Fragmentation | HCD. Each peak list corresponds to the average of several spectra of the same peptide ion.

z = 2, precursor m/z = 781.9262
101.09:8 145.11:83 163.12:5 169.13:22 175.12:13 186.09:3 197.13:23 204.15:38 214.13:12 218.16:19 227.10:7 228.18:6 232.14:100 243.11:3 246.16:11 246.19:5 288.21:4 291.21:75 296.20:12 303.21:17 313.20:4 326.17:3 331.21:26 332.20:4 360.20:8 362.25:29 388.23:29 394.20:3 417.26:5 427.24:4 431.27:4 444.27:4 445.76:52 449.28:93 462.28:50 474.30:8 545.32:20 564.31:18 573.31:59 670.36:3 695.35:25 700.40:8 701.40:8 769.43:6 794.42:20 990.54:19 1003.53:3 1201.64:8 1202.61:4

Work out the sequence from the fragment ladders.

With m/z 781.9262 and charge 2+, the precursor has a neutral mass of 1561.838 Da.

Reading from the C-terminal end, the y series starts at water plus a proton (19.018):
y1 291.21: +272.19 = K(+144.10)
y2 362.25: +71.04 = A
y3 449.28: +87.03 = S
y4 564.31: +115.03 = D
y5 695.35: +131.04 = M
y6 794.42: +99.07 = V
y8 990.54: +196.12 = a gap, perhaps P + V
Final y -> MH+: 572.31 = an unassigned stretch

The b series goes from the N-terminus, and its starting value is a proton (1.007):
b1 232.14: +231.13 = S with the terminal +144.10
b2 331.21: +99.07 = V
b3 388.23: +57.02 = G
b5 573.31: +185.08 = a gap, perhaps A + N, or G + Q
b6 670.36: +97.05 = P
b7 769.43: +99.07 = V

From these steps alone: (itraq4)-SVG{185.08}PVVMDSAK(itraq4).

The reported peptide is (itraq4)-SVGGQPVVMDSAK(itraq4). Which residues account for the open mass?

The gap of 185.08 is GQ, calculated 185.080.
Whole peptide: calculated 1561.838 Da, measured 1561.838.

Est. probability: 0.99
Peak identities: whole tag = 145.11, int. PV-CO = 169.13, int. GQ = 186.09, int. PV = 197.13, a1 = 204.15, b1 = 232.14, int. GGQ = 243.11, y1 = 291.21, int. PVV = 296.20, a2 = 303.21, b2-H2O = 313.20, b2 = 331.21, y2 = 362.25, b3 = 388.23, b4-H2O = 427.24, y3-H2O = 431.27, y3 = 449.28, a5 = 545.32, y4 = 564.31, b5 = 573.31, b6 = 670.36, y5 = 695.35, b7 = 769.43, y6 = 794.42, y8 = 990.54